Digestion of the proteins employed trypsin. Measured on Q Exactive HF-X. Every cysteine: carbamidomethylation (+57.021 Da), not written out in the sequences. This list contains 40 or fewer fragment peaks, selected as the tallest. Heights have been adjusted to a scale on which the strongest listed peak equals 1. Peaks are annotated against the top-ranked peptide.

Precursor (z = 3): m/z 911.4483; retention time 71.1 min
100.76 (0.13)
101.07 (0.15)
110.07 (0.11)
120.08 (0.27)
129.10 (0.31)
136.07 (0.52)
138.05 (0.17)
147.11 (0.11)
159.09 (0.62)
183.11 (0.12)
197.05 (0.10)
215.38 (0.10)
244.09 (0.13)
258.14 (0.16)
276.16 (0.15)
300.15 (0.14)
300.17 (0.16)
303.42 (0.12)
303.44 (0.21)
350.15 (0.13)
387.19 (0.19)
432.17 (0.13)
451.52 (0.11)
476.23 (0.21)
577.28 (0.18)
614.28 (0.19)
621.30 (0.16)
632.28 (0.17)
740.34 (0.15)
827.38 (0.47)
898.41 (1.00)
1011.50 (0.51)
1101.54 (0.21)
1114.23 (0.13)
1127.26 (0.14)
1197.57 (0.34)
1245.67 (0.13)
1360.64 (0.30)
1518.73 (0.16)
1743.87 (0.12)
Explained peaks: y1 +K 147.11, y2 +E 276.16, y4 +AE 476.23, y5 +T 577.28, y6 +Y 740.34, y7 +S 827.38, y8 +A 898.41, y9 +I 1011.50, y10 +W 1197.57, y11 +Y 1360.64, y13 +SA 1518.73, b4 432.17, b6 +TV 632.28, b11 1101.54, y1-H2O 129.10, y2-H2O 258.14, y3-H2O 387.19, b6-H2O 614.28, int QD 244.09, int ALD 300.15, int WI 300.17, int YW 350.15, Q immonium 101.07, Y immonium 136.07, W immonium 159.09
Peptide call: STQDTVVALDALSAYWIASYTAEEK
P(correct): 99%
Runners-up: nothing close
Modified residues: none | Chemical formula: C122H186N28O43 | Calculated monoisotopic mass: 2731.3229 Da | Precursor mass error: +0.1 ppm | Share of listed intensity explained: 76% | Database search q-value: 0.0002 | Observed mass: 2731.323 Da | Residues the ladder does not order: S1-D4, T5-V6, V7-A11, S13-A14, A22-E23